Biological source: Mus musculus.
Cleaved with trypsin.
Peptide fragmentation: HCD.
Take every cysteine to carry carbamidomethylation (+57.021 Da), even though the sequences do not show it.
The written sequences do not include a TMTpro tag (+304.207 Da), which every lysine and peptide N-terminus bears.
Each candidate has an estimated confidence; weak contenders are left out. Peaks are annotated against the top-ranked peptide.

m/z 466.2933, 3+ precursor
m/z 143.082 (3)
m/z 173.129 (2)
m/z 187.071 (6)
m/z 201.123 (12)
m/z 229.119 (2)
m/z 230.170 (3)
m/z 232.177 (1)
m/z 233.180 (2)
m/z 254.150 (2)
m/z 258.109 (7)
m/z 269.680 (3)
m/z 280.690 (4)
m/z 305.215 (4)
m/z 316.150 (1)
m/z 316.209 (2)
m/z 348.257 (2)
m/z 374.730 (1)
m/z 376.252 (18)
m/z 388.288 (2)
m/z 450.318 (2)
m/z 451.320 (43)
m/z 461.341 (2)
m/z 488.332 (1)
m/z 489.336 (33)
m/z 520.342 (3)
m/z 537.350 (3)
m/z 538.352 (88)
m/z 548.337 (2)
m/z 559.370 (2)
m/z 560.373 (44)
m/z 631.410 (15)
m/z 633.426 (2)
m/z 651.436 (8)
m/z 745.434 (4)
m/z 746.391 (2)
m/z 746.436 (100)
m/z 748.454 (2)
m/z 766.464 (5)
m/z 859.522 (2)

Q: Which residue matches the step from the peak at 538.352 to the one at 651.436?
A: Taking the difference yields 113.084, in agreement with leucine or isoleucine (L/I), residue mass 113.084.

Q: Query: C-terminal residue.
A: Lysine (K)

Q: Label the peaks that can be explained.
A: 451.320 y1 +K; 538.352 y2 +S; 269.680 y2(2+); 651.436 y3 +L; 766.464 y4 +D; 376.252 b1 +A; 489.336 b2 +I; 560.373 b3 +A; 631.410 b4 +A; 746.436 b5 +D; 859.522 b6 +L; 520.342 y2-H2O; 633.426 y3-H2O; 748.454 y4-H2O; 374.730 y4-H2O(2+); 348.257 a1; 461.341 a2; 143.082 int AA; 173.129 int LS-CO; 187.071 int AD; 201.123 int LS; 229.119 int DL; 258.109 int AAD; 316.150 int DLS; 305.215 tag ion

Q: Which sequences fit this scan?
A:
* AIAADLSK	0.99

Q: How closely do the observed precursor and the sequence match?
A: Computed m/z 466.2934, giving -0.1 ppm error.

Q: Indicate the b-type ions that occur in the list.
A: b1, b2, b3, b4, b5 and b6.